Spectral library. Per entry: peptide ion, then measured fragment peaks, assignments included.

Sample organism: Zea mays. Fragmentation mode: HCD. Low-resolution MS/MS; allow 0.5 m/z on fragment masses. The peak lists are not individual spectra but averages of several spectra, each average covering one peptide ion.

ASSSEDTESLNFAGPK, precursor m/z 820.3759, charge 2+
129.4 17
147.2 15 y1
157.1 15
159.1 17 b2
175.1 13
199.1 15
210.1 11
217.1 22
226.2 14 y2-H2O
228.1 20 b3-H2O
244.2 22 y2
270.1 14
286.2 17
297.1 12
301.2 50 y3
315.2 15 b4-H2O
332.2 10
372.3 34 y4
426.2 13
444.3 11 b5-H2O
519.4 26 y5
520.3 12 y5 iso1
633.4 50 y6
634.4 11 y6 iso1
746.5 34 y7
747.5 11 y7 iso1
833.6 100 y8
834.6 33 y8 iso1
944.5 10 y9-H2O
962.6 64 y9
963.6 28 y9 iso1
1063.7 61 y10
1064.6 29 y10 iso1
1160.6 16 y11-H2O
1161.6 10
1178.6 81 y11
1179.6 39 y11 iso1
1307.7 26 y12
1308.7 14 y12 iso1
1394.8 17 y13
Conf.: 99%

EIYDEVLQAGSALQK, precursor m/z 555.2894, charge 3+
120.1 50
129.1 41 y1-H2O
136.1 95 imm(Y)
147.1 29 y1
159.1 29
173.1 66
187.1 40
197.2 33
198.1 28
201.0 26
215.1 58 a2
235.1 22
242.0 25
243.1 32 b2
244.1 24
245.0 58
257.0 25 y2-H2O
258.1 37 y2-NH3
275.1 29 y2
279.0 55
311.1 40
316.0 26
344.1 41
380.2 30
388.2 24 y3
393.0 46
398.1 25
408.1 54
503.1 29 b4-H2O
507.1 24
519.2 34
537.3 25
546.1 31 y5
603.3 91 y6
650.2 25 b5
674.3 100 y7
675.4 38 y7 iso1
785.4 53
802.5 24 y8
1037.5 36
Conf.: 99%

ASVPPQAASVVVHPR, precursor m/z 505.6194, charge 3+
129.3 32
130.2 13
136.0 23
147.1 21
175.0 29 y1
212.1 14
226.1 15
233.1 15
240.1 13 b3-H2O
249.2 13
261.2 17
271.1 15
272.2 26 y2
278.2 13
332.2 19
368.1 11
387.6 11
409.3 26 y3
419.9 38 y12^3
424.3 17
463.3 19
484.4 18
508.4 28 y4
523.6 12
534.3 55
552.3 12
567.4 11
580.9 32 y11^2
605.4 28
607.4 21 y5
622.5 15 b13^2
629.6 100 y12^2
651.4 21 b7
653.4 11
706.5 11 y6
733.5 15
750.5 21
793.5 15 y7
864.6 17 y8
935.6 27 y9
Conf.: 99%